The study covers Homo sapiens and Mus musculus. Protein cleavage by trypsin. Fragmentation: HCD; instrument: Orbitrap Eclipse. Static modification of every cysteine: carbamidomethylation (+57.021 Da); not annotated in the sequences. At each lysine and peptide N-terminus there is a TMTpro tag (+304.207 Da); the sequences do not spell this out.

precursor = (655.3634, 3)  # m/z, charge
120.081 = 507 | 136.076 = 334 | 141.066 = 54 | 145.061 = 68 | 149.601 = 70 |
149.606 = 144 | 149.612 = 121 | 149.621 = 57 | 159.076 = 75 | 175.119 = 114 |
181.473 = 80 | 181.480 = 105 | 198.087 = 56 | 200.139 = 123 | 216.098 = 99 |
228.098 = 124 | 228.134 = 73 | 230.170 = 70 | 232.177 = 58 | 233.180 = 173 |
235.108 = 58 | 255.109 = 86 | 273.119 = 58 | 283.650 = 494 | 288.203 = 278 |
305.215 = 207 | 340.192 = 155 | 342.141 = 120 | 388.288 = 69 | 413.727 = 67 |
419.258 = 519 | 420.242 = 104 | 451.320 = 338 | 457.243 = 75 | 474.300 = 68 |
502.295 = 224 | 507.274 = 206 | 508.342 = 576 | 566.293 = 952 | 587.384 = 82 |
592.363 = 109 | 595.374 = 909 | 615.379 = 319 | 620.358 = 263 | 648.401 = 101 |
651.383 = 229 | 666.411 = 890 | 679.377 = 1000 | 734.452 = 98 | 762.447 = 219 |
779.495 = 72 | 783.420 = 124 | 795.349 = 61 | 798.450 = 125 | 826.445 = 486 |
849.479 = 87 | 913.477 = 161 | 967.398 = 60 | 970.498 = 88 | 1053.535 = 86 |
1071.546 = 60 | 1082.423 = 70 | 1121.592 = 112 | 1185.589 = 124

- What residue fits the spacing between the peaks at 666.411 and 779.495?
  The difference is 113.084, which corresponds to leucine or isoleucine (L/I), residue mass 113.084.

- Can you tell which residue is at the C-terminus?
  Lysine, K.

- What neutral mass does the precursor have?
  Neutral mass = 3 × (m/z − 1.00728) = 1963.068 Da.

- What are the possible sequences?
  * NM(+15.99)LFSGTNIASGK (confidence 0.99)

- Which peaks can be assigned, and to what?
  679.377 b3 | 566.293 b2 | 595.374 y3 | 666.411 y4 | 508.342 y2 | 419.258 b1 | 120.081 F immonium | 826.445 b4 | 451.320 y1 | 615.379 b3-CH4SO | 651.383 a3 | 502.295 b2-CH4SO | 762.447 b4-CH4SO | 305.215 whole tag | 913.477 b5 | 798.450 a4 | 1185.589 b8 | 200.139 NI-CO internal | 1121.592 b8-CH4SO | 648.401 y4-H2O | 216.098 TN internal | 970.498 b6 | 849.479 b5-CH4SO | 1053.535 b7-H2O | 255.109 GTN-H2O internal | 159.076 GT internal | 228.134 NI internal | 779.495 y5 | 145.061 SG internal | 1071.546 b7 | 235.108 FS internal | 273.119 GTN internal | 198.087 TN-H2O internal | 141.066 GT-H2O internal

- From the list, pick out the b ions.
  b1, b2, b3, b4, b5, b6, b7 and b8.